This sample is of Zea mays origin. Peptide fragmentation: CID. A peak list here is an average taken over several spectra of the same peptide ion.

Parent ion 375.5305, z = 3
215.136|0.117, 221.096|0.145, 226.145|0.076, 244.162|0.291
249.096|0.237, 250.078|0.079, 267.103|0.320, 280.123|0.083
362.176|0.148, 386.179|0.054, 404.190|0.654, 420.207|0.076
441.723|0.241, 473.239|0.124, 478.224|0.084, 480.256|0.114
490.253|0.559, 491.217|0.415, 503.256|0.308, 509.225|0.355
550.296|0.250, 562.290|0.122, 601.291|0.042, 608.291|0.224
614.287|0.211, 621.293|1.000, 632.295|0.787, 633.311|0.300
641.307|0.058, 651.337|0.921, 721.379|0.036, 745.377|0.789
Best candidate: IEHIEVC[+57.0215]PK
P(correct): 99%
Close rivals: none in contention
Chemical formula: C49H81N13O15S | Share of listed intensity explained: 43% | Cleavages seen: 6 of 8 | Order taken from the database: I1-E2, P8-K9
Peaks accounted for:
244.162: y2 +PK
404.190: y3 +C[+57.0215]
503.256: y4 +V
632.295: y5 +E
745.377: y6 +I
441.723: y7++ +H
721.379: b6
386.179: y3-H2O
614.287: y5-H2O
362.176: b3-H2O
215.136: a2
509.225: internal-EHIE